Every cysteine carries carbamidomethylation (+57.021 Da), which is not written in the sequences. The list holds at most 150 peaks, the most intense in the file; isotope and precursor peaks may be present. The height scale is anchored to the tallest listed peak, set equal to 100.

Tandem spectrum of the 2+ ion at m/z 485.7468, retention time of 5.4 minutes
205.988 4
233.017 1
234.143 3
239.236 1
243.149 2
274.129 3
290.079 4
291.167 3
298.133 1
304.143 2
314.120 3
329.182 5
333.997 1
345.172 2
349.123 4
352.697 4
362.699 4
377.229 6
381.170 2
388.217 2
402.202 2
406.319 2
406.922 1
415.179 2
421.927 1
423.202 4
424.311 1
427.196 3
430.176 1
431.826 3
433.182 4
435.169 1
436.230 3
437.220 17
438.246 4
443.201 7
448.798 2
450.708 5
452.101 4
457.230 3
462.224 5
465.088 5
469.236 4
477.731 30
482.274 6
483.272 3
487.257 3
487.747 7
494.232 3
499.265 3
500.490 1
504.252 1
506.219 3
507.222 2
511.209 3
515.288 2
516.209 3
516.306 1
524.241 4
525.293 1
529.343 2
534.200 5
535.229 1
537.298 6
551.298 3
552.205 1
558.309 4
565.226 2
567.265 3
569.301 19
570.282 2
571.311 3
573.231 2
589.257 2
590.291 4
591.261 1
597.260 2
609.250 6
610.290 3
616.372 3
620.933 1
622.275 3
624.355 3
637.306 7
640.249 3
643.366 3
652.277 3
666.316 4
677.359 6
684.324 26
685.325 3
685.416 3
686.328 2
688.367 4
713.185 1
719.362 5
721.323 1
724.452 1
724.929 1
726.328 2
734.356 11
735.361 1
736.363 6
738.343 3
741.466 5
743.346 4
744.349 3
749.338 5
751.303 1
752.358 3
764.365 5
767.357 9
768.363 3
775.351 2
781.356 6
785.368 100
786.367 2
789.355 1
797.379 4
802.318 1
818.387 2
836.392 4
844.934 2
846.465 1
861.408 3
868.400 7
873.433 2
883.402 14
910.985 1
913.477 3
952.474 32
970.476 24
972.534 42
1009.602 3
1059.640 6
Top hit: GKTDSFTSK
Assignment confidence: very strong, 99%
Other candidates: none found
Mods: none; Monoisotopic mass: 969.4767 Da; Error: +2.4 ppm; Share of listed intensity explained: 26%; Bonds covered: 5 of 8; Protein's organism: Flavobacterium johnsoniae; Neutral mass: 969.479 Da
Fragment matches: 234.14 -> y2, 402.20 -> b4, 457.23 -> y8^2+, 569.30 -> y5, 666.32 -> y6-H2O, 684.32 -> y6, 685.33 -> y6 13C, 686.33 -> y6 13C2, 767.36 -> y7-H2O, 768.36 -> y7-H2O 13C, 785.37 -> y7, 786.37 -> y7 13C, 913.48 -> y8

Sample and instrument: Biological source: Flavobacterium johnsoniae. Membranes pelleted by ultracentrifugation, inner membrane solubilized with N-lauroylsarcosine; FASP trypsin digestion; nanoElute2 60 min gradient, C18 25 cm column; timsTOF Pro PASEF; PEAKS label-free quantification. Proteins were cut into peptides with trypsin. The instrument was timsTOF Pro.